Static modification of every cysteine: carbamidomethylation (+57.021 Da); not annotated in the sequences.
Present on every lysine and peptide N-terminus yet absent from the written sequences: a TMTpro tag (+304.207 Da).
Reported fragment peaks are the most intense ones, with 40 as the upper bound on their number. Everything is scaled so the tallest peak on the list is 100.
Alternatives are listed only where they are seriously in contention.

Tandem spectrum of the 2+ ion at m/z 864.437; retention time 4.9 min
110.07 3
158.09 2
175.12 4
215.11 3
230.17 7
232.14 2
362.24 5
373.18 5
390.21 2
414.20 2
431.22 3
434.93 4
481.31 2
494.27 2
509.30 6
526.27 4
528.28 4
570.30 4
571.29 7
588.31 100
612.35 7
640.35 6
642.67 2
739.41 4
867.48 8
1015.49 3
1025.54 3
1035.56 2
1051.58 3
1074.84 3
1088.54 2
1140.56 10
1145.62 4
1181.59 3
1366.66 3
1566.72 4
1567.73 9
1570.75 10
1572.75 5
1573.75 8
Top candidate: GFMVQTGDPTGTGR
ID confidence: 0.99
Other candidates: none found
Modified residues: only the fixed ones
Monoisotopic mass: 1726.8633 Da
Share of listed intensity explained: 70%
Cleavages seen: 10 of 13
Protein match: Peptidyl-prolyl cis-trans isomerase-like 3 (PPIL3, Q9H2H8)
Taxon: Homo sapiens
Precursor neutral mass: 1726.859 Da
Residues whose order the peaks leave open: T6-G7, P9-T10, G11-T12
Fragment ions: 158.09 (y1-17), 175.12 (y1), 215.11 (y2-17), 232.14 (y2), 362.24 (b1), 373.18 (y4-17), 390.21 (y4), 414.20 (int(PTGTG)), 481.31 (a2), 509.30 (b2), 570.30 (y6-18), 571.29 (y6-17), 588.31 (y6), 612.35 (a3), 640.35 (b3), 739.41 (b4), 867.48 (b5), 1025.54 (b7), 1088.54 (y11), 1140.56 (b8), 1366.66 (y13)

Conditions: Species of origin: Homo sapiens. Experimental condition: run type: fraction series; material: spinal cord tissue; extract: high-pH reversed-phase peptide fraction; fraction: 87. The enzyme used for digestion was trypsin. Spectra from Orbitrap Astral, fragmentation method HCD.